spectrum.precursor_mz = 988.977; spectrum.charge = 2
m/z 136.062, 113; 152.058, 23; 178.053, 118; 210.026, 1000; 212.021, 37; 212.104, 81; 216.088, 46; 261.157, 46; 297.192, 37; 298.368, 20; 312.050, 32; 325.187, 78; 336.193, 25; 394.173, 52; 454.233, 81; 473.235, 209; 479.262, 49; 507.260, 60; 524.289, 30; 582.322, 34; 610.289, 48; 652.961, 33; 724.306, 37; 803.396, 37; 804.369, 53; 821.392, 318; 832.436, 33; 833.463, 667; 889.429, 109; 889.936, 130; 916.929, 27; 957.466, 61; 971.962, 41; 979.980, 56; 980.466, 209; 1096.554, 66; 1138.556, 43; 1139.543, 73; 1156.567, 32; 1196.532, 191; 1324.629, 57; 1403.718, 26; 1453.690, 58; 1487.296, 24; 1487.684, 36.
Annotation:
- 261.157: y2 +NK
- 473.235: y4 +PD
- 610.289: y5 +H
- 821.392: y7 +PN
- 1196.532: y10 +PYD
- 1324.629: y11 +K
- 1453.690: y12 +E
- 889.429: y15++ +PNI
- 524.289: b5
- 1156.567: b10
- 804.369: y7-NH3
- 394.173: b4-NH3
- 507.260: b5-NH3
- 1138.556: b10-H2O
- 1139.543: b10-NH3
- 1487.684: b13-NH3
- 979.980: parent-H2O++
- 980.466: parent-NH3++
- 325.187: int(PNI)
- 454.233: int(PNIE)
- 582.322: int(PNIEK)
- 724.306: int(PYDPNH)
- 889.936: y15++ isotope
Matches:
1. QAPNIEKPYDPNHPDNK [0.99]
Mods: none; Elemental formula: C86H129N25O29; Monoisotopic mass: 1975.9388 Da; Backbone bonds with an ion: 8 of 16; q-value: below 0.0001; Order taken from the database: Q1-A2, P3-I5, P8-D10, P11-N12, P14-D15, N16-K17

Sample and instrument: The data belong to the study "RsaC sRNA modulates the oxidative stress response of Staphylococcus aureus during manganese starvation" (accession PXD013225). The sample originates from Staphylococcus aureus. The study examines how the atypical small RNA RsaC of Staphylococcus aureus controls the oxidative stress response, manganese import and nutritional immunity. Label-free proteomics compared cytoplasmic proteins of tested strains grown for 6 h in BHI or in manganese-depleted (chelex-treated) BHI with or without added MnCl2. Cytoplasmic protein extracts from cells grown 6 h, trypsin digestion, label-free spectral count nanoLC-MS/MS (TripleTOF 5600 or Q Exactive), in triplicate. The proteins had been digested by trypsin.